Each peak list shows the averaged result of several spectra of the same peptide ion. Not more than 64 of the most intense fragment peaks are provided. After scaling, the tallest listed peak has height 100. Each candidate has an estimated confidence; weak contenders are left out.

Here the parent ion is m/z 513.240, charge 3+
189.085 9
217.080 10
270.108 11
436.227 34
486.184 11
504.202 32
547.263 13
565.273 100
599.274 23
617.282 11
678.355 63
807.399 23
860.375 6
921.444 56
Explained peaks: y4 at 436.227, y5 at 565.273, y6 at 678.355, y7 at 807.399, y8 at 921.444, b2 at 217.080, b5 at 504.202, b6 at 617.282, b8 at 860.375, y5-18 at 547.263, b3-18 at 270.108, b5-18 at 486.184, b6-18 at 599.274, a2 at 189.085
Peptide: DTADTINELESMAK (0.99)
Mods: none; Chemical formula: C62H104N16O27S; Explained intensity: 100%; Order not shown by the fragments: D1-T2, A3-T5, S11-K14

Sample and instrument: Taxon: Zea mays. Peptide fragmentation: CID.